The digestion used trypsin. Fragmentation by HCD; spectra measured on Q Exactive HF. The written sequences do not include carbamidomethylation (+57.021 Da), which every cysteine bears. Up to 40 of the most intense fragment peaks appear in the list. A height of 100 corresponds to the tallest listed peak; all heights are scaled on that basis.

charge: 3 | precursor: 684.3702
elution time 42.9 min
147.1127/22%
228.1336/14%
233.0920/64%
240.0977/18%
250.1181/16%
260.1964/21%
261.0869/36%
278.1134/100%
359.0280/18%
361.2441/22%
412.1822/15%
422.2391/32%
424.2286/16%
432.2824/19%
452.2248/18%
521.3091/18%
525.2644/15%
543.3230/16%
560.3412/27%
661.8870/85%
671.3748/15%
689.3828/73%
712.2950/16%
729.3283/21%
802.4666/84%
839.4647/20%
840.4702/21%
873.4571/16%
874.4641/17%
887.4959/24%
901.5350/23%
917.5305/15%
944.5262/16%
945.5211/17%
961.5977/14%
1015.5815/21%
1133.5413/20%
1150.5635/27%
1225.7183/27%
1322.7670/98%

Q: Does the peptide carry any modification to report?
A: No, there is none to report.

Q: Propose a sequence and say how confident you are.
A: {"YNLNSHPPLNVLEQATIK": "99%"}

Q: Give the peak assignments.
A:
  147.1127 y1
  260.1964 y2
  361.2441 y3
  432.2824 y4
  560.3412 y5
  689.3828 y6
  802.4666 y7
  901.5350 y8
  1015.5815 y9
  1225.7183 y11
  1322.7670 y12
  661.8870 y12 2+
  887.4959 y16 2+
  944.5262 y17 2+
  278.1134 b2
  729.3283 b6
  1150.5635 b10
  671.3748 y6-H2O
  261.0869 b2-NH3
  1133.5413 b10-NH3
  250.1181 a2
  228.1336 int(NL)
  422.2391 int(PPLN)
  452.2248 int(LNSH)
  521.3091 int(PPLNV)

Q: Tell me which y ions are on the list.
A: y1, y2, y3, y4, y5, y6, y7, y8, y9, y11, y12, y16 and y17.

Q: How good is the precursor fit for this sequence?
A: The computed m/z is 684.3689; the error is therefore +2.0 ppm.

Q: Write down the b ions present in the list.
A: b2, b6 and b10.

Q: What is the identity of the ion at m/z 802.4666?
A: m/z 802.4666 represents y7, namely the last 7 residues (LEQATIK), charge 1+.